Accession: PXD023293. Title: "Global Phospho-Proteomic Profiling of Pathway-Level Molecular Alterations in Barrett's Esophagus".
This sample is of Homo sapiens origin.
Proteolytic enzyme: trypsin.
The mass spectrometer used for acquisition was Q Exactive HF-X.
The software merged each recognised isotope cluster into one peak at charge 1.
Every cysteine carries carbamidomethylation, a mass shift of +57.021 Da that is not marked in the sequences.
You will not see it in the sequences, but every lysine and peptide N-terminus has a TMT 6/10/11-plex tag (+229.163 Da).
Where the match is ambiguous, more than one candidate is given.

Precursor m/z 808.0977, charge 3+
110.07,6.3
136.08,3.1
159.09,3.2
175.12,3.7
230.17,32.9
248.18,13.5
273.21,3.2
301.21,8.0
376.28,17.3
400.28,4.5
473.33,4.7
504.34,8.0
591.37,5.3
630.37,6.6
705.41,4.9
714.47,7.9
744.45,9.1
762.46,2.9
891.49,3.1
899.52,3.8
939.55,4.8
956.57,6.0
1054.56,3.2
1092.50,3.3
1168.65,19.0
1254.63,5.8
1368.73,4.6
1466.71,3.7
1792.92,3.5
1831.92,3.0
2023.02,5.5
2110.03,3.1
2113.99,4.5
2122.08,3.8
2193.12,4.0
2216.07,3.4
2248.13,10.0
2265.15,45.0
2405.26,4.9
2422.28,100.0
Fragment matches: {"136.08": "immonium Y", "159.09": "immonium W", "230.17": "tag ion", "273.21": "a1", "301.21": "b1", "376.28": "y1", "400.28": "b2", "473.33": "a3", "504.34": "y2", "591.37": "y3", "630.37": "b4", "705.41": "y4", "891.49": "y5", "939.55": "b7-NH3", "956.57": "b7", "1054.56": "y6", "1168.65": "b9", "1254.63": "y8", "1368.73": "b11", "1466.71": "y10", "1792.92": "y13", "1831.92": "b14", "2023.02": "y15", "2122.08": "y16", "2422.28": "precursor"}
Best candidate: AVTELGRPDAEYWNSQK
Est. probability: 99%
Mass error: +0.8 ppm
Matched intensity: 68%
Bond coverage: 11 of 16
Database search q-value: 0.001
Measured neutral mass: 2421.271 Da